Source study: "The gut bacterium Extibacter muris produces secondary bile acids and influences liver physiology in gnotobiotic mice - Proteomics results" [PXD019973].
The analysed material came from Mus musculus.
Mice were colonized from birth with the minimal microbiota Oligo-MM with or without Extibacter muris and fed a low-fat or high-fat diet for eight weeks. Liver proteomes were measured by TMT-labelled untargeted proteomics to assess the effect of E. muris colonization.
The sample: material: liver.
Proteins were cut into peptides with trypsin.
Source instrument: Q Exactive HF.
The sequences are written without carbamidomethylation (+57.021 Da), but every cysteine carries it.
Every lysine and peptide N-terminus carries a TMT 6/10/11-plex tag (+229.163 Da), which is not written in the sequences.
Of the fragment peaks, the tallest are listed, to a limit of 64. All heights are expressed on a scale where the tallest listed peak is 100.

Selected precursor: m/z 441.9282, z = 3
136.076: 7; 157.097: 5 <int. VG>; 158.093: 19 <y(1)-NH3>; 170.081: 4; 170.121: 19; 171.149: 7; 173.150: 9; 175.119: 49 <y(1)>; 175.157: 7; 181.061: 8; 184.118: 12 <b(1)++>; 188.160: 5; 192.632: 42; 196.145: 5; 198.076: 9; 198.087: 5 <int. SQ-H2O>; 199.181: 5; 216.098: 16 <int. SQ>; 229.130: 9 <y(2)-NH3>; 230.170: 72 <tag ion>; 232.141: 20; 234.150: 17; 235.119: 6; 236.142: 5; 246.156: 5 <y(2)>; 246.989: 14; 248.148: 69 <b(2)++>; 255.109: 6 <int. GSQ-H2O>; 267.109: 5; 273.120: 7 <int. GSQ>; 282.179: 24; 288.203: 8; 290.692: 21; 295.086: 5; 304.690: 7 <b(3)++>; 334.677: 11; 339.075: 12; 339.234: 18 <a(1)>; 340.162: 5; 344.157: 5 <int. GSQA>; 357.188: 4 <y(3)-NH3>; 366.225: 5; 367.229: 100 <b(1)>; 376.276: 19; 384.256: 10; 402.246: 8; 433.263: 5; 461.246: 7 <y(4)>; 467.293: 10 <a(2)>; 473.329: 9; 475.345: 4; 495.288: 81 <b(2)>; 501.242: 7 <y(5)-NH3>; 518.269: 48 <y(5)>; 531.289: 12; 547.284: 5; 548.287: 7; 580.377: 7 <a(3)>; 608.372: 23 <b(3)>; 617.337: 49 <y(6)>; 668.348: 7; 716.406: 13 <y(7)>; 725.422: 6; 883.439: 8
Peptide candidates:
#1 HQLVVGSQAR	confident
Modified residues: only the fixed ones; Calculated mass: 1322.7622 Da; Precursor error: +0.5 ppm; Intensity explained: 63%; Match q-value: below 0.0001; Protein: Urocanate hydratase (Uroc1, Q8VC12); Species: Mus musculus; Order taken from the database: S7-Q8